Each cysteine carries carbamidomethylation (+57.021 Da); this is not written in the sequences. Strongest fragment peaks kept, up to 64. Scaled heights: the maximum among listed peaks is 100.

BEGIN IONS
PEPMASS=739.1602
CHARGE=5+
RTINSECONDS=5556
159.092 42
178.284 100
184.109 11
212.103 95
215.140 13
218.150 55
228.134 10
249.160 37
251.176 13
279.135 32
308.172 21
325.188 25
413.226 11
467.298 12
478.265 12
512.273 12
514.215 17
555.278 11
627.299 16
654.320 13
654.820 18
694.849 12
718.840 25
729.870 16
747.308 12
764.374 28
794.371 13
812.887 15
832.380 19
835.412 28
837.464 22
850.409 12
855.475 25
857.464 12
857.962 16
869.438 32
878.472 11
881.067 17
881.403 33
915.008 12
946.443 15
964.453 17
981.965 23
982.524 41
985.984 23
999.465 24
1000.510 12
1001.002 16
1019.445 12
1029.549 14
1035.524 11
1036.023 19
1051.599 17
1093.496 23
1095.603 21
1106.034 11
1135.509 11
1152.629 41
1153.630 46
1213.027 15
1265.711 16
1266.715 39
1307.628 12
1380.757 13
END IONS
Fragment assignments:
218.150,y2 +AK
764.374,y7
835.412,y8 +A
964.453,y9 +E
1093.496,y10 +E
1307.628,y12 +TL
654.320,y12 2+
718.840,y13 2+ +E
881.067,y23 3+
946.443,y25 3+ +PV
855.475,b8
1051.599,b10 +PV
985.984,b18 2+
1035.524,b19 2+ +V
837.464,b8-H2O
249.160,a2
308.172,internal GIH
159.092,immonium W
654.820,y12 2+ M+1
881.403,y23 3+ M+1
1036.023,b19 2+ M+1
Candidate: YLGIHIASPVFDGAREEDVWETLEEAGMSRDAK (very likely, 90%)
PTMs: none; Calculated mass: 3690.7624 Da; Mass error: +0.6 ppm; Share of listed intensity explained: 35%; Bond coverage: 11 of 32; Precursor neutral mass: 3690.765 Da

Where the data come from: Sulfo-SDA photo-crosslinking, SDS-PAGE band excision, in-gel digestion, StageTip desalting; 10% injected directly, 90% SEC-fractionated (Superdex Peptide); C18 nanoLC, Orbitrap Fusion Lumos DDA, HCD, charge 3-7+. The sample: organism: Bacillus subtilis; material: purified RNA polymerase complex; genotype: RNAP from helD and rpoE (delta) deletion strain; treatment: delta and HelD added; extract: unfractionated digest (10%). Cleaved with trypsin. These spectra were measured on Orbitrap Fusion Lumos.